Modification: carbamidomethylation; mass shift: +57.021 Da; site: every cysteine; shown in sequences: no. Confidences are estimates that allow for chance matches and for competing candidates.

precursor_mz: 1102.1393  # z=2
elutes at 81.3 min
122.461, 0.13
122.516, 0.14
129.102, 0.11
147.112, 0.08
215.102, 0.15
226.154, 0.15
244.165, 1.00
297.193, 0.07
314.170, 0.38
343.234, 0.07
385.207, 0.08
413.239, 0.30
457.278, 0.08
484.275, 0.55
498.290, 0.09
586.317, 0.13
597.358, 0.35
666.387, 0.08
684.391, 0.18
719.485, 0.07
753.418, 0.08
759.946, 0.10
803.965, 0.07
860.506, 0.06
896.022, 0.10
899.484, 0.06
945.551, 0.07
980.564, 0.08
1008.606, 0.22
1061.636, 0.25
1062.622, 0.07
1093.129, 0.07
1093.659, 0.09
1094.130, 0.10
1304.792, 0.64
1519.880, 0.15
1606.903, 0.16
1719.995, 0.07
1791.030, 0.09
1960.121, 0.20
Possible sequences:
  DVVVALSSQPAKPILVENVPK | 0.99
Mods: none
Precursor mass error: +0.8 ppm
Matched intensity: 85%
Stretches of unproven order: D1-V2, S8-Q9, P10-K12, P13-L15
Ion assignments:
* 129.102 = y1-H2O
* 147.112 = y1
* 215.102 = b2
* 226.154 = y2-H2O
* 244.165 = y2
* 297.193 = int PAK
* 314.170 = b3
* 343.234 = y3
* 413.239 = b4
* 457.278 = y4
* 484.275 = b5
* 586.317 = y5
* 597.358 = b6
* 666.387 = b7-H2O
* 684.391 = b7
* 753.418 = b8-H2O
* 759.946 = b15++
* 803.965 = y15++
* 860.506 = y16++
* 896.022 = y17++
* 899.484 = b9
* 945.551 = y18++
* 980.564 = b19++
* 1008.606 = y9
* 1093.129 = parent-H2O++
* 1304.792 = y12
* 1519.880 = y14
* 1606.903 = y15
* 1719.995 = y16
* 1791.030 = y17
* 1960.121 = b19

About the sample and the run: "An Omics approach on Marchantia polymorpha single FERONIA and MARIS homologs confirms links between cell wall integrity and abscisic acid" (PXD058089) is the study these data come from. Material from Marchantia polymorpha was analysed. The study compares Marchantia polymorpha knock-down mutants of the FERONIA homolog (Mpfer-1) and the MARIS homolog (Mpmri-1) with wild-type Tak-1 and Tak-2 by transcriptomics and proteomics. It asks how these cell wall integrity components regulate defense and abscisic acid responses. Recorded for this sample: run type: fraction series; material: thallus with rhizoids; pooled conditions: Tak-1, Tak-2, Mpfer-1, Mpmri-1; extract: strong cation exchange fractionation; fraction: SCX fraction 6. Protease: trypsin. Spectra from Q Exactive Plus, fragmentation method HCD.